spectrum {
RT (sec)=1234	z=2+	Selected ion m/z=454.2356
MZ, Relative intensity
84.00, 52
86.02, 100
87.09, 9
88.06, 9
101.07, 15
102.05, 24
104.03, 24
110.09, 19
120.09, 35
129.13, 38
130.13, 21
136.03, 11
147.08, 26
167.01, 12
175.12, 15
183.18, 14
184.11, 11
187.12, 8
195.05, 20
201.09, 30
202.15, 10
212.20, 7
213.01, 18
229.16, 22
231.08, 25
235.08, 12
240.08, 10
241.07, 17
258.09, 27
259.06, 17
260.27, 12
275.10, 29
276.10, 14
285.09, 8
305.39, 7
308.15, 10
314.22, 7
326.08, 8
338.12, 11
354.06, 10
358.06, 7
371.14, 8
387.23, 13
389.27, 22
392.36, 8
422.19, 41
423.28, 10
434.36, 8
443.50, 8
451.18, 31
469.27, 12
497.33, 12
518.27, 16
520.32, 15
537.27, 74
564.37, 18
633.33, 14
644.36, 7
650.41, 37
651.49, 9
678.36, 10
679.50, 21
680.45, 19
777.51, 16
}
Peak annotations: 147.08 [y1 +K], 275.10 [y2 +K], 537.27 [y4 +FD], 326.08 [y5 2+ +N], 371.14 [b3 +QQN], 518.27 [b4 +F], 129.13 [y1-H2O], 240.08 [b2-NH3], 354.06 [b3-NH3], 101.07 [a1], 229.16 [a2], 633.33 [b5 or y5-H2O], 120.09 [imm F]
Candidate: QQNFDKK
How sure: 90%
PTMs: none
Mass error: +0.8 ppm
Explained intensity: 25%
Backbone bonds with an ion: 5 of 6
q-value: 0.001
Source protein: Ligand-dependent nuclear receptor-interacting factor 1 (LRIF1, Q5T3J3)

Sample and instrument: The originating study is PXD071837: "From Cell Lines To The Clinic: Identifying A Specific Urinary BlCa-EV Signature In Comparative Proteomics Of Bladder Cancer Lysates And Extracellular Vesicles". The sample comes from Homo sapiens. Peptides were produced with trypsin as the protease. The measurements used Orbitrap Eclipse as the mass spectrometer and HCD for fragmentation. Expect fragment mass errors of up to 0.5 m/z.